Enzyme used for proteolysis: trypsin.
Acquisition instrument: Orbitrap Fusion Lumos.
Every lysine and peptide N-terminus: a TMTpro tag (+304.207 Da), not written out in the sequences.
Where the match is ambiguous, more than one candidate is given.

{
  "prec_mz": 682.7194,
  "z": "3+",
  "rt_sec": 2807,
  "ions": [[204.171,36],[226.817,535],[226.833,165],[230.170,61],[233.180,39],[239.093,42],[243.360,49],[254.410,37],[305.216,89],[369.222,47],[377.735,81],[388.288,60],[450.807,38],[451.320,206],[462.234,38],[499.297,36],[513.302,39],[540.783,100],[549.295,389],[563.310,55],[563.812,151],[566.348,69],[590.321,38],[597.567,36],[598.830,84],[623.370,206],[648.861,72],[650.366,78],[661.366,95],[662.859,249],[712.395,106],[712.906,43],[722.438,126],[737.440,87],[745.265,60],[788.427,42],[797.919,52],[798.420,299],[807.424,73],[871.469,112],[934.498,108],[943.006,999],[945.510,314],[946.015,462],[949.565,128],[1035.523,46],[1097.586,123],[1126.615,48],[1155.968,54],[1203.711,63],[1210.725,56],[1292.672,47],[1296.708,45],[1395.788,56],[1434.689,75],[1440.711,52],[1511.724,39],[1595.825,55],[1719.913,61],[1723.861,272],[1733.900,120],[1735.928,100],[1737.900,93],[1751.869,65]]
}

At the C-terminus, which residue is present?
K, that is, lysine.

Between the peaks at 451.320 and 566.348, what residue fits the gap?
The peaks are 115.028 apart, matching aspartate (D) with residue mass 115.027.

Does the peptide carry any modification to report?
No, nothing to report.

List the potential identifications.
{"GHVRPMDVQVGDK": "99%"}

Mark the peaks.
451.320 (y_1 +K), 566.348 (y_2 +D), 623.370 (y_3 +G), 722.438 (y_4 +V), 949.565 (y_6 +VQ), 499.297 (b_2 +GH), 377.735 (b_4^2 +VR), 1097.586 (b_7 +PMD), 549.295 (b_7^2), 598.830 (b_8^2 +V), 662.859 (b_9^2 +Q), 712.395 (b_10^2 +V), 1595.825 (b_12 +GD), 798.420 (b_12^2), 737.440 (b_4-17), 369.222 (b_4-17^2), 540.783 (b_7-17^2), 590.321 (b_8-17^2), 305.216 (intact tag)

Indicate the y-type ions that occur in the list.
y1, y2, y3, y4 and y6.

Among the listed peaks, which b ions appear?
b2, b4, b7, b8, b9, b10 and b12.

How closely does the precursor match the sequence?
+1.3 ppm, based on a calculated m/z of 682.7185.

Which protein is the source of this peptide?
Co-chaperonin GroES (groES, Q6MI28), residues 180 to 192.